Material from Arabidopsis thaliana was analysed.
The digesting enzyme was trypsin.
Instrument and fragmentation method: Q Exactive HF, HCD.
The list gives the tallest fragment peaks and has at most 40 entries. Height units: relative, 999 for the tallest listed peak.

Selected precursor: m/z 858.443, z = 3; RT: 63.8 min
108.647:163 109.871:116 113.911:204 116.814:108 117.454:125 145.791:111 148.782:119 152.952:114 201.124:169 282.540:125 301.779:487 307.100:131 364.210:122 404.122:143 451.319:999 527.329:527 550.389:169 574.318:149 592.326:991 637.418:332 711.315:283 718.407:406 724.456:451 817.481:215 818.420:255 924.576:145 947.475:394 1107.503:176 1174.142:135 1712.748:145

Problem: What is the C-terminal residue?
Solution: It is lysine (K).

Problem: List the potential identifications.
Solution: (+304.21)-EASPEEC(+57.02)DQAVESLSSVK(+304.21)
Estimated confidence: strong
Alternative assignments: n/a

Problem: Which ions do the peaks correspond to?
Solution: 201.124 [internal SL] | 404.122 [internal C(+57.02)DQ] | 451.319 [y1] | 550.389 [y2] | 574.318 [b3-H2O] | 592.326 [b3] | 637.418 [y3] | 724.456 [y4] | 818.420 [b5] | 924.576 [y6] | 947.475 [b6] | 1107.503 [b7]

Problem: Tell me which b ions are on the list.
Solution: b3, b5, b6 and b7.